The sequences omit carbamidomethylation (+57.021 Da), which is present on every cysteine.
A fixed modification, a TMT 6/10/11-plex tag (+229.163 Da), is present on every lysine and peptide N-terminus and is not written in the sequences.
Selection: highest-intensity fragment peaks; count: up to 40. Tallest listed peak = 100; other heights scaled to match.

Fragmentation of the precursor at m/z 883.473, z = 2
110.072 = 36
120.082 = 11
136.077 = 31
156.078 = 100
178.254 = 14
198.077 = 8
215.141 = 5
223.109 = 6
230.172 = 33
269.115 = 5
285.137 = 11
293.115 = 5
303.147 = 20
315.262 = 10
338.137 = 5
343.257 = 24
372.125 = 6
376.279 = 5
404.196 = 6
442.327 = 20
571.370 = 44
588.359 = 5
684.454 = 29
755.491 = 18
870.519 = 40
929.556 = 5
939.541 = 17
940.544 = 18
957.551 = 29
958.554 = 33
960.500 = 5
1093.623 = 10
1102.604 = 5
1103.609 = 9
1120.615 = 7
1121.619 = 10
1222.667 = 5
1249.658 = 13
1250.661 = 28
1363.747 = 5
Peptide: LVELADSYELTFH - 0.99
Modifications: only the fixed ones | Theoretical neutral mass: 1764.9137 Da | Share of listed intensity explained: 82% | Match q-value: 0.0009 | Protein: Oligopeptide/dipeptide ABC transporter, ATPase subunit (Dhaf_3017, B8FZX9) | Position in protein: 233-245 | Organism: Desulfitobacterium hafniense | Order not fixed by the main ion series: none
Explained peaks:
110.072 = 36 "imm H"
120.082 = 11 "imm F"
136.077 = 31 "imm Y"
156.078 = 100 "y1"
178.254 = 14 "?"
198.077 = 8 "?"
215.141 = 5 "int(LT)"
223.109 = 6 "?"
230.172 = 33 "tag ion"
269.115 = 5 "?"
285.137 = 11 "y2-H2O"
293.115 = 5 "int(YE)"
303.147 = 20 "y2"
315.262 = 10 "a1"
338.137 = 5 "?"
343.257 = 24 "b1"
372.125 = 6 "?"
376.279 = 5 "?"
404.196 = 6 "y3"
442.327 = 20 "b2"
571.370 = 44 "b3"
588.359 = 5 "?"
684.454 = 29 "b4"
755.491 = 18 "b5"
870.519 = 40 "b6"
929.556 = 5 "a7"
939.541 = 17 "b7-H2O"
940.544 = 18 "b7-H2O iso1"
957.551 = 29 "b7"
958.554 = 33 "b7 iso1"
960.500 = 5 "?"
1093.623 = 10 "?"
1102.604 = 5 "b8-H2O"
1103.609 = 9 "?"
1120.615 = 7 "b8"
1121.619 = 10 "?"
1222.667 = 5 "?"
1249.658 = 13 "b9"
1250.661 = 28 "?"
1363.747 = 5 "?"

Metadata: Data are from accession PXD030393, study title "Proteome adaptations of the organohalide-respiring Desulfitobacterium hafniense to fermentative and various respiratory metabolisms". Source organism: Desulfitobacterium hafniense DCB-2. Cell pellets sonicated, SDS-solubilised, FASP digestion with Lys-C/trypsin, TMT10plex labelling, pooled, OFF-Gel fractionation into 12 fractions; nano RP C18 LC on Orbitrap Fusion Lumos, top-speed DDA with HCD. Conditions of this sample: strain: DCB-2; material: cells; extract: OFF-Gel peptide fraction; fraction: 01. The digesting enzyme was trypsin. The spectra come from Orbitrap Fusion Lumos, and fragmentation was by HCD.